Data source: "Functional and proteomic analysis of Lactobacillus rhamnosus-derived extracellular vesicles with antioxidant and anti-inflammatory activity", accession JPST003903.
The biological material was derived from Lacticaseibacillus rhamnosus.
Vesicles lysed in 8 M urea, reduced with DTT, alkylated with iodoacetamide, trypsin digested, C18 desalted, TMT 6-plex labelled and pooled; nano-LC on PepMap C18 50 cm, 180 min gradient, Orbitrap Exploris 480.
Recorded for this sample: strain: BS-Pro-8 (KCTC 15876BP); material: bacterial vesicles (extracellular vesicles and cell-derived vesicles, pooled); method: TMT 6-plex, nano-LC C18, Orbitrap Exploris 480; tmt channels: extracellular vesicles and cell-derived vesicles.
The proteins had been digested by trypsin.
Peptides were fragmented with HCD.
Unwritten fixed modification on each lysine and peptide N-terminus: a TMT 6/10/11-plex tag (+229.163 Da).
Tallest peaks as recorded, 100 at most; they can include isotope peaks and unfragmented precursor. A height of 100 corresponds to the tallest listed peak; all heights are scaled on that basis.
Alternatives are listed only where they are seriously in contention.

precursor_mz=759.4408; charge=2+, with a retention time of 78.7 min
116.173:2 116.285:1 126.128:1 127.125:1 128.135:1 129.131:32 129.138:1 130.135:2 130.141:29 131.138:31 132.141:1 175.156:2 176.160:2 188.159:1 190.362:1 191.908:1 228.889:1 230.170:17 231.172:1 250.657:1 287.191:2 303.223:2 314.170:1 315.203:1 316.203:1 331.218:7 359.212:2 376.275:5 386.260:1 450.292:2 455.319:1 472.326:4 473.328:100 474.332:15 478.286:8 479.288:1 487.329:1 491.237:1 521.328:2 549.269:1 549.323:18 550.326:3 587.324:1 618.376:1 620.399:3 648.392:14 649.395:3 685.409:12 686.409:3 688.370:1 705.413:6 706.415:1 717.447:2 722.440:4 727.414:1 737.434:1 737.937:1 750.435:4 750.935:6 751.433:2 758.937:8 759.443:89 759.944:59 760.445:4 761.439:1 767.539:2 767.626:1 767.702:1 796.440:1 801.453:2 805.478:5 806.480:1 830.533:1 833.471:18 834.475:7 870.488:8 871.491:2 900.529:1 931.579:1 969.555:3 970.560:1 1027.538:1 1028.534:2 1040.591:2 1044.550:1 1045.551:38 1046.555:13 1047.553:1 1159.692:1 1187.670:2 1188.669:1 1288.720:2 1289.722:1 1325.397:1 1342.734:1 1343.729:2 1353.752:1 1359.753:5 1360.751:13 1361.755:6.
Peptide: TFAVGQPDPK, 0.99
Calculated monoisotopic mass: 1516.8655 Da
Precursor error: +1.0 ppm
Share of listed intensity explained: 87%
Backbone bonds with an ion: 8 of 9
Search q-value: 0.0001
Precursor neutral mass: 1516.867 Da
Order taken from the database: P7-D8
Ions assigned:
tag reporter: 126.13
tag reporter: 127.13
tag reporter: 128.14
tag reporter: 129.13
tag reporter: 129.14
tag reporter: 130.14
tag reporter: 130.14
tag reporter: 131.14
tag reporter M+1: 132.14
tag ion: 230.17
tag ion M+1: 231.17
a1: 303.22
b1: 331.22
y1: 376.28
a2: 450.29
y2-H2O: 455.32
y2: 473.33
y2 M+1: 474.33
b2: 478.29
b2 M+1: 479.29
a3: 521.33
b3: 549.32
b3 M+1: 550.33
a4: 620.40
b4: 648.39
b4 M+1: 649.40
y4: 685.41
y4 M+1: 686.41
b5: 705.41
b5 M+1: 706.42
precursor-H2O²⁺: 750.44
precursor-H2O²⁺ M+1: 750.94
precursor-H2O²⁺ M+2: 751.43
precursor²⁺: 759.44
precursor²⁺ M+1: 759.94
precursor²⁺ M+2: 760.45
y5-NH3: 796.44
a6: 805.48
a6 M+1: 806.48
b6: 833.47
b6 M+1: 834.48
y6: 870.49
y6 M+1: 871.49
y7: 969.56
y7 M+1: 970.56
b8-H2O: 1027.54
b8-NH3: 1028.53
y8: 1040.59
b8: 1045.55
b8 M+1: 1046.56
b8 M+2: 1047.55
y9: 1187.67
y9 M+1: 1188.67
Further peaks fit a co-eluting peptide: EVETIVNQK [z=2] - b3 587.32, y3 618.38, b4 688.37, y4 717.45, b5 801.45, y5 830.53, b6 900.53, y6 931.58, y8 1159.69